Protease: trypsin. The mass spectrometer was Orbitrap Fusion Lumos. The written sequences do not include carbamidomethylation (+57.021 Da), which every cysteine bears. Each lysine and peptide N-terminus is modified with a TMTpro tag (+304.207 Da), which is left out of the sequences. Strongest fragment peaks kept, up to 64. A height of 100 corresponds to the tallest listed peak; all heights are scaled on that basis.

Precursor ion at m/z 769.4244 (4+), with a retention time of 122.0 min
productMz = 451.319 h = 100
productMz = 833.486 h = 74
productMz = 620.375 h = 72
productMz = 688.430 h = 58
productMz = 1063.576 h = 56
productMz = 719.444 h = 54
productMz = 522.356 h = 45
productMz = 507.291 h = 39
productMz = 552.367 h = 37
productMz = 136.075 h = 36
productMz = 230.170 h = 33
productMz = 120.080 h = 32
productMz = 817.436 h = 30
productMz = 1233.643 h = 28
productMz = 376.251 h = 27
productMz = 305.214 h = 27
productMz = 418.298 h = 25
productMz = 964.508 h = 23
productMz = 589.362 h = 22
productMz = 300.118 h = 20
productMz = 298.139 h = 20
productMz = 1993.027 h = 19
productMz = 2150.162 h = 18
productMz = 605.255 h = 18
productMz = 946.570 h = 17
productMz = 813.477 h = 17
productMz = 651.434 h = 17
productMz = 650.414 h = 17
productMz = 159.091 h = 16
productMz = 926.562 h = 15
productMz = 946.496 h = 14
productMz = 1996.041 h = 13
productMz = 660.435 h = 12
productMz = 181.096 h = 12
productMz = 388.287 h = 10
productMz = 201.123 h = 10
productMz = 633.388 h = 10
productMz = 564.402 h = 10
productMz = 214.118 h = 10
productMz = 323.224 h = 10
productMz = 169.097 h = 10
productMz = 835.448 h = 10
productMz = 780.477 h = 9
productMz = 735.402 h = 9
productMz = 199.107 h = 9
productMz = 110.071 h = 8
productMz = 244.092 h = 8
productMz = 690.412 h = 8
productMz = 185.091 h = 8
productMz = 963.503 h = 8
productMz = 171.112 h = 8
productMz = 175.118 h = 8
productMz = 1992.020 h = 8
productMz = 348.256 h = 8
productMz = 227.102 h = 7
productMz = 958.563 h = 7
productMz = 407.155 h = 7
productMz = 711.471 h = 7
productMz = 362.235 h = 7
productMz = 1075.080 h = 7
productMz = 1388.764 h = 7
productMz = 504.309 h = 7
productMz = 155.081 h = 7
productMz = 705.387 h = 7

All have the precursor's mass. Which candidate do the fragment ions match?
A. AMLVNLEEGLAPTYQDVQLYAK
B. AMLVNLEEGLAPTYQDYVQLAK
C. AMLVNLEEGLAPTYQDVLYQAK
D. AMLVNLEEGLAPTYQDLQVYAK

(C)
Looking at matched b and y ions, we get 9 for A, 8 for B, 11 for C and 8 for D.

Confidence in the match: 0.99
Peak assignments: {"immonium Y": 136.075, "internal-AP": 169.097, "internal-GL": 171.112, "internal-PT-H2O": 181.096, "internal-PT": 199.107, "internal-VN": 214.118, "internal-QD": 244.092, "cleaved tag": 305.214, "a1": 348.256, "b1": 376.251, "internal-YQD": 407.155, "y1": 451.319, "b2": 507.291, "y2": 522.356, "internal-PTYQD": 605.255, "b3": 620.375, "y3-NH3": 633.388, "y3": 650.414, "b4": 719.444, "y4": 813.477, "b5": 833.486, "y5": 926.562, "b6": 946.570}